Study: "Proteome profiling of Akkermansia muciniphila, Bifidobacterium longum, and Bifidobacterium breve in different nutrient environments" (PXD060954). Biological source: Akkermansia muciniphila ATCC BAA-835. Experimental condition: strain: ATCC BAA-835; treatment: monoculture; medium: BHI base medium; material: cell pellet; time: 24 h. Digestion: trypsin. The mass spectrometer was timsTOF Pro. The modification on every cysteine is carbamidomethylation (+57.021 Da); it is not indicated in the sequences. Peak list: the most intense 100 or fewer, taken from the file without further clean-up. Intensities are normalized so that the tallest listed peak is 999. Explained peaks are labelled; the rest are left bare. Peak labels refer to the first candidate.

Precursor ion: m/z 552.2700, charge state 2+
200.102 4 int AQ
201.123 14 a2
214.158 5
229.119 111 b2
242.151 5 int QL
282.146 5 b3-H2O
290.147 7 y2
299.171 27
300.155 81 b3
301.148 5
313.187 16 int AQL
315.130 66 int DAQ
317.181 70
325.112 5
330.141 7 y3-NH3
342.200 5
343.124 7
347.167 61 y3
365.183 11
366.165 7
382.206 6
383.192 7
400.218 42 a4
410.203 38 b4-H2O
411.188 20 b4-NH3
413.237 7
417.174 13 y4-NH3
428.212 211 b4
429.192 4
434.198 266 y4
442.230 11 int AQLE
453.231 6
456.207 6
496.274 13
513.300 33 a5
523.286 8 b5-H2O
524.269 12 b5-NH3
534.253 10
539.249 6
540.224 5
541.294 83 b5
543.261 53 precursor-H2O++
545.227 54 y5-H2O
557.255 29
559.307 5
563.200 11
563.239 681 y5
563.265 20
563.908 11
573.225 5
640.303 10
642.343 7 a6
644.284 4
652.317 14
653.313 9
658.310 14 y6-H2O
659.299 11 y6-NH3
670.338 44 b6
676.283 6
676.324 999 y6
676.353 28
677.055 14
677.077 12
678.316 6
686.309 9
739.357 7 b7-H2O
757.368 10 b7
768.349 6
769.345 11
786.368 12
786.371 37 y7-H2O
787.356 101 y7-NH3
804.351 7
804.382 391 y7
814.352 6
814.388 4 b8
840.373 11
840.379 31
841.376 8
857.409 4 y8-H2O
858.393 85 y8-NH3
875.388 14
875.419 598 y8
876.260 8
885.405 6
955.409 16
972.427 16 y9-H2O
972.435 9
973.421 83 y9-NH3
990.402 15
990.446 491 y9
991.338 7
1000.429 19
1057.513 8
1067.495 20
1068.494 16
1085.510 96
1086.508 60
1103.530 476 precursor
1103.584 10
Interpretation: IDAQLESGDR, 99%
Mods: none
Calculated monoisotopic mass: 1102.5255 Da
Explained intensity: 87%
Bond coverage: 8 of 9
Source protein: Small ribosomal subunit protein uS19 (rpsS, B2UMT6)
Protein positions: 19-28